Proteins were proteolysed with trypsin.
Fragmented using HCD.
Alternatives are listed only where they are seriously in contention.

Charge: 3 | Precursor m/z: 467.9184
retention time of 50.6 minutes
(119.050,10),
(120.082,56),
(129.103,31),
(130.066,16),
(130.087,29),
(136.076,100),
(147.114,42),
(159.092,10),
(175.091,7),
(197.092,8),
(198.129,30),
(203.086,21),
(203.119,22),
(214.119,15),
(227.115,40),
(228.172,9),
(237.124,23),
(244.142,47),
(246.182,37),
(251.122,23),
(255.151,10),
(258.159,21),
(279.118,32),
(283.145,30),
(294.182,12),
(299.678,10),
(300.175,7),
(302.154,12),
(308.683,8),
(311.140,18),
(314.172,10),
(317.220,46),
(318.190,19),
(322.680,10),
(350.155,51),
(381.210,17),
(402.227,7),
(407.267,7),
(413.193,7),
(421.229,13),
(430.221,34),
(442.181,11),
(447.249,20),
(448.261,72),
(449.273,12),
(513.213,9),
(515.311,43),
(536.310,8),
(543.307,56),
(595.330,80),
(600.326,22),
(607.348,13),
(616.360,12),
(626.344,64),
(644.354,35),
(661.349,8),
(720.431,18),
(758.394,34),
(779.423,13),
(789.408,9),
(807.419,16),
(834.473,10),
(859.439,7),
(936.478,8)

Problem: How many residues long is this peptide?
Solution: Peptide length = 11 residues.

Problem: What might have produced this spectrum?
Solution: {"SRWLTYFMAVK": "confident"}

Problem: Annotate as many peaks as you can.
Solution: imm. F = 120.08 | y1-18 = 129.10 | y1-17 = 130.09 | imm. Y = 136.08 | y1 = 147.11 | imm. W = 159.09 | int MA-28 = 175.09 | int MA = 203.09 | b2-17 = 227.12 | y2-18 = 228.17 | b2 = 244.14 | y2 = 246.18 | int FM-28 = 251.12 | int FM = 279.12 | int YF-28 = 283.15 | int MAV = 302.15 | int YF = 311.14 | y3 = 317.22 | b5^2 = 322.68 | int FMA = 350.16 | a3 = 402.23 | b3-17 = 413.19 | b3 = 430.22 | int YFM = 442.18 | y4 = 448.26 | a4 = 515.31 | b4 = 543.31 | y5 = 595.33 | a5 = 616.36 | b5-18 = 626.34 | b5 = 644.35 | y6 = 758.39 | a6 = 779.42 | b6-18 = 789.41 | b6 = 807.42 | y7 = 859.44 | b7-18 = 936.48